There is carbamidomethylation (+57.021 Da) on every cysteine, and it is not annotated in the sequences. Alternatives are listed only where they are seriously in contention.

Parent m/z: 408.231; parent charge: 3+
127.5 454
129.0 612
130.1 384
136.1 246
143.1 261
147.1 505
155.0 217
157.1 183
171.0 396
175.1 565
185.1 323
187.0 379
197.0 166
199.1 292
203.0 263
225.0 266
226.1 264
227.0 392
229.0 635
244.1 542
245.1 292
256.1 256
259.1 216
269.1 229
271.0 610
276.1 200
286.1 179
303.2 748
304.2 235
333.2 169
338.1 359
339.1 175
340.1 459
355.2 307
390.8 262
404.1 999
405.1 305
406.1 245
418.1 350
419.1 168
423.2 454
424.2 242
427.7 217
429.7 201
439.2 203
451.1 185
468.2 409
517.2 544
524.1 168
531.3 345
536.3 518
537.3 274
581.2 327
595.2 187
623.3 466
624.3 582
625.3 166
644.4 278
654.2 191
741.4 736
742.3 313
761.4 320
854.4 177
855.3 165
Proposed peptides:
- LGPTLSHIAGEK [99%]
Calculated monoisotopic mass: 1221.6717 Da
Residues whose order the peaks leave open: L1-G2, P3-T4
Identified fragments: y(1)-H2O (129.0), a(2) (143.1), y(1) (147.1), b(2) (171.0), y(2)-NH3 or y(5) 2+ (259.1), y(2) (276.1), y(3) (333.2), y(4) (404.1), y(4) isotope (405.1), y(8) 2+ (427.7), y(5) (517.2), y(6) (654.2), y(7) (741.4), y(7) isotope (742.3), y(8) (854.4)

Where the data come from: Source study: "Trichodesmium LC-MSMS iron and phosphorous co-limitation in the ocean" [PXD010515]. The sample was prepared from Trichodesmium erythraeum IMS101. The sample: strain: IMS101. Digestion of the proteins employed trypsin. What were the spectra measured on? Orbitrap Fusion. Fragments were measured at unit resolution, so match them within 0.5 m/z.